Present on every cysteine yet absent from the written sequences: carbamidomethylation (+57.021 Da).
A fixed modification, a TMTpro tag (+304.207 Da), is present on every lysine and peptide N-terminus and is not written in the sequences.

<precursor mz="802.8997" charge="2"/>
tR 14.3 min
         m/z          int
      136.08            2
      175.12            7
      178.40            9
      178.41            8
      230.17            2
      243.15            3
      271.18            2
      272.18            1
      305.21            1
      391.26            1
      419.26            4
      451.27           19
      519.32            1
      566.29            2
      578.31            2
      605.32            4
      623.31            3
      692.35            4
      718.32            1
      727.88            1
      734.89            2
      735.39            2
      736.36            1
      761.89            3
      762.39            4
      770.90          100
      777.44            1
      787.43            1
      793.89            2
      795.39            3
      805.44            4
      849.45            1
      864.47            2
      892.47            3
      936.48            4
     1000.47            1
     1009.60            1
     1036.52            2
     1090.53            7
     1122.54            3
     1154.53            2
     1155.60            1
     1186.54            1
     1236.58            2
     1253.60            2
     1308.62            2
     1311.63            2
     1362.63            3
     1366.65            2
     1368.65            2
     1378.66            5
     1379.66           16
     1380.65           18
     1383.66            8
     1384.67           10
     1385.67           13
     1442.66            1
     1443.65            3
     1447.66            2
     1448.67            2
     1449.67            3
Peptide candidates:
1. NGESLSM[+15.9949]DYIR (99%)
Precursor mass error: +0.7 ppm; Cleavages seen: 8 of 10; From protein: Intermembrane lipid transfer protein VPS13A (VPS13A, Q96RL7); Protein positions: 1911-1921; Neutral mass: 1603.785 Da
Peaks accounted for: 770.90 parent-64^2; 451.27 y3; 1090.53 b8-64; 175.12 y1; 936.48 y8-64; 605.32 b3; 805.44 b5; 692.35 b4; 419.26 b1; 1122.54 y10-64; 892.47 b6; 1154.53 b8; 566.29 y4; 1253.60 b9-64; 136.08 imm. Y; 864.47 a6; 271.18 y2-17; 793.89 parent-18^2; 849.45 y7-64; 391.26 a1; 1186.54 y10; 777.44 a5; 305.21 tag ion; 787.43 b5-18; 1000.47 y8; 736.36 y6-64

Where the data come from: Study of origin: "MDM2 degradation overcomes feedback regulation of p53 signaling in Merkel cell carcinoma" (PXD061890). Source species: Homo sapiens. Cleavage enzyme: trypsin. Instrument: Orbitrap Fusion Lumos, HCD.